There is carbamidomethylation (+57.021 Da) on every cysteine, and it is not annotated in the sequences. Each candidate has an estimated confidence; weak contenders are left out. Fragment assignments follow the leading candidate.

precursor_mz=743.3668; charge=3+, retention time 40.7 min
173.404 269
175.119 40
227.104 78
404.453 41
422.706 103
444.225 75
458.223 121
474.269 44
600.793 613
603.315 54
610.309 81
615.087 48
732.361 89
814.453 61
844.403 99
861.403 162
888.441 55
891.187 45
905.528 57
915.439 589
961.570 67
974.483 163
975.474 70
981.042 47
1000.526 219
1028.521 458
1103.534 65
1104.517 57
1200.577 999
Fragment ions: 175.119 [y1 +R] | 474.269 [y4 +LAD] | 603.315 [y5 +E] | 732.361 [y6 +E] | 861.403 [y7 +E] | 974.483 [y8 +I] | 1103.534 [y9 +E] | 1200.577 [y10 +P] | 600.793 [y10 2+] | 844.403 [b7] | 422.706 [b7 2+] | 915.439 [b8 +A] | 458.223 [b8 2+] | 1028.521 [b9 +I] | 1000.526 [a9] | 227.104 [int(PE)]
Match: ERDIVCAAIPEIEEELADR
Certainty: 99%
Alternatives: none found
Intensity explained: 80%
Cleavages seen: 10 of 18
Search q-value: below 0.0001
Taxon: Ferrimicrobium acidiphilum
Neutral mass: 2227.079 Da
Residues whose order the peaks leave open: E1-A7, L16-D18

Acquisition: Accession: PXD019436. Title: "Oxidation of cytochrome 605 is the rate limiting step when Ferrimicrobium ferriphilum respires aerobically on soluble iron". The specimen is from Ferrimicrobium acidiphilum DSM 19497. Recorded for this sample: strain: DSM 19497; material: cells. Proteins were proteolysed with trypsin. Precursors were fragmented using HCD; instrument: Orbitrap Fusion.